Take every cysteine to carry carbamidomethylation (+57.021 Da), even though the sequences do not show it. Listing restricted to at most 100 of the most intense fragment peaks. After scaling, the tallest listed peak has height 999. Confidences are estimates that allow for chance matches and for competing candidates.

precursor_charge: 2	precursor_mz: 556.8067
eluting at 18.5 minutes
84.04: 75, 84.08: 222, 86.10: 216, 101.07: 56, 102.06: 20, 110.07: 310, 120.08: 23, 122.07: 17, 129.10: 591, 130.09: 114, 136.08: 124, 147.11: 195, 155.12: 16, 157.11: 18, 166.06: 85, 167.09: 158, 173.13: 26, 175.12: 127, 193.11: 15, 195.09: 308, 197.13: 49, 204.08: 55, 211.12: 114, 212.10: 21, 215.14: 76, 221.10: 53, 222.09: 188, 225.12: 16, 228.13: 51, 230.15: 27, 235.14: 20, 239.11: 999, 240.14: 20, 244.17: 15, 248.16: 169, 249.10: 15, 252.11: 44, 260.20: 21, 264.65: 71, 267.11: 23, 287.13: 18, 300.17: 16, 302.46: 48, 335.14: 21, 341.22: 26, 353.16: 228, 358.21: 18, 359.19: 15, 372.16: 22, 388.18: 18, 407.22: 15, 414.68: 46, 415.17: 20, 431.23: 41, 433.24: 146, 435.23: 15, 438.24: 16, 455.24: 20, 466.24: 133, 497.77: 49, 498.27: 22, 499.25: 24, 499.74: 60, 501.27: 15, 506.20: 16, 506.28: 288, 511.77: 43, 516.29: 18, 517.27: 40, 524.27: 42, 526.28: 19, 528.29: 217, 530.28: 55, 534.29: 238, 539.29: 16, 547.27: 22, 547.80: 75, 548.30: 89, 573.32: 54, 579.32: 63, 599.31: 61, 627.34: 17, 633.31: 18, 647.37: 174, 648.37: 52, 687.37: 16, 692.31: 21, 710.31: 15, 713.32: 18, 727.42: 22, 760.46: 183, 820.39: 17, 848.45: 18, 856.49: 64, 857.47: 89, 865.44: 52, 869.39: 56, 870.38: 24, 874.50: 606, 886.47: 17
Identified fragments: 84.04 = immonium Q-NH3 | 84.08 = immonium K-NH3 | 86.10 = immonium L/I | 101.07 = immonium Q | 110.07 = immonium H | 129.10 = y1-H2O | 130.09 = y1-NH3 | 147.11 = y1 | 197.13 = int. LT-H2O | 211.12 = a2 | 215.14 = int. LT | 221.10 = b2-H2O | 228.13 = int. NL | 230.15 = y2-H2O | 239.11 = b2 | 248.16 = y2 | 252.11 = int. HN | 287.13 = int. TGQ | 335.14 = b3-H2O | 341.22 = int. NLL | 353.16 = b3 | 358.21 = y3-H2O | 359.19 = y3-NH3 | 388.18 = int. TGQT | 433.24 = y4 | 438.24 = a4 | 466.24 = b4 | 497.77 = y9-NH3 2+ | 506.28 = y9 2+ | 534.29 = y5 | 547.80 = precursor-H2O 2+ | 548.30 = precursor-H2O 2+ 13C | 579.32 = b5 | 647.37 = y6 | 760.46 = y7 | 856.49 = y8-H2O | 857.47 = y8-NH3 | 874.50 = y8
Hits:
  THNLLTGQTK [firm]
Theoretical neutral mass: 1111.5986 Da
Explained intensity: 68%
Backbone bonds with an ion: 8 of 9
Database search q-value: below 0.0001
Protein match: Cleft lip and palate associated transmembrane protein (100117943, A0A7M7G3N2)
Protein's organism: Nasonia vitripennis
Precursor neutral mass: 1111.599 Da

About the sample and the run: In terms of species, the sample is from Nasonia vitripennis. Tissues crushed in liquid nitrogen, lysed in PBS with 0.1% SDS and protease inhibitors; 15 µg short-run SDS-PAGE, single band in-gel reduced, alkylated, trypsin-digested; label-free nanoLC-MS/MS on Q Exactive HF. Peptides were produced with trypsin as the protease. The mass spectrometer was Q Exactive HF.